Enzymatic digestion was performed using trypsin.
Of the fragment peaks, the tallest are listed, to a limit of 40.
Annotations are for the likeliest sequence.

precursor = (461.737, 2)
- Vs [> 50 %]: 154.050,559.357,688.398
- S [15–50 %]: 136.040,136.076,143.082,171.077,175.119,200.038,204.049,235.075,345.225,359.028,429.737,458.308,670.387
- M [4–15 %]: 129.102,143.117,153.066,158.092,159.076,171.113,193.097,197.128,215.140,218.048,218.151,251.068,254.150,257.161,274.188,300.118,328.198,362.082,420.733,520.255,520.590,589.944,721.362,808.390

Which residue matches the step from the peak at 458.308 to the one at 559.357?
The step is 101.049; threonine (T) has residue mass 101.048 and matches it.

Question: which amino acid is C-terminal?
Residue: arginine (R).

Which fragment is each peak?
- 175.119: y1 +R
- 274.188: y2 +V
- 345.225: y3 +A
- 458.308: y4 +L
- 559.357: y5 +T
- 688.398: y6 +E
- 235.075: b2 +SM[Oxidation]
- 158.092: y1-NH3
- 257.161: y2-NH3
- 328.198: y3-NH3
- 670.387: y6-H2O
- 171.077: b2-CH4SO
- 300.118: b3-CH4SO
- 429.737: prec-CH4SO 2+
- 143.117: internal-AV-CO
- 171.113: internal-AV
- 197.128: internal-TL-H2O
- 215.140: internal-TL

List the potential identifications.
SM[Oxidation]ETLAVR (secure, 99%)

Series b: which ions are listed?
b2.

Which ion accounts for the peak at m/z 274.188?
m/z 274.188: y2, the last 2 residues (VR), charge 1+.